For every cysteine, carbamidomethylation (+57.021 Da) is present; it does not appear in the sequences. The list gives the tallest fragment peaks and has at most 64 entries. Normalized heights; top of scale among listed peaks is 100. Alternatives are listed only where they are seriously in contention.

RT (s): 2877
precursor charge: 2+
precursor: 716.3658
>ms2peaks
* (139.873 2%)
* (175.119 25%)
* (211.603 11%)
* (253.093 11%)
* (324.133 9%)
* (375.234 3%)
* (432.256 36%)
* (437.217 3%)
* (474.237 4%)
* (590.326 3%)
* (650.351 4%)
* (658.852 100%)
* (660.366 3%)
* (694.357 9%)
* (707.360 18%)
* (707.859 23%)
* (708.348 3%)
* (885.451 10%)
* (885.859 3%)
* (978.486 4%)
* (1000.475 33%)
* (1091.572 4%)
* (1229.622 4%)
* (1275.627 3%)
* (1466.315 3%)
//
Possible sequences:
1. DHAIIAEIDGTVR + a sodium ion in place of a proton (+21.982 Da) (site open) - 90%
Precursor neutral mass: 1430.717 Da
Matched peaks: y1 = 175.12, y3 = 375.23, y4 = 432.26, y6 = 660.37, y11++ = 590.33, y12++ = 658.85, b2 = 253.09, b3 = 324.13, b4 = 437.22, b8 = 885.45, b9 = 1000.48, y9-NH3 = 978.49, y10-NH3 = 1091.57, precursor-H2O++ = 707.36, precursor-NH3++ = 707.86

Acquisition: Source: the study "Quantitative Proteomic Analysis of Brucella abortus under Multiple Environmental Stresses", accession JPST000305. The biological material was derived from Brucella abortus. Sample details: strain: 104-M; material: cells. The digesting enzyme was trypsin. Tandem mass spectra were obtained on Q Exactive.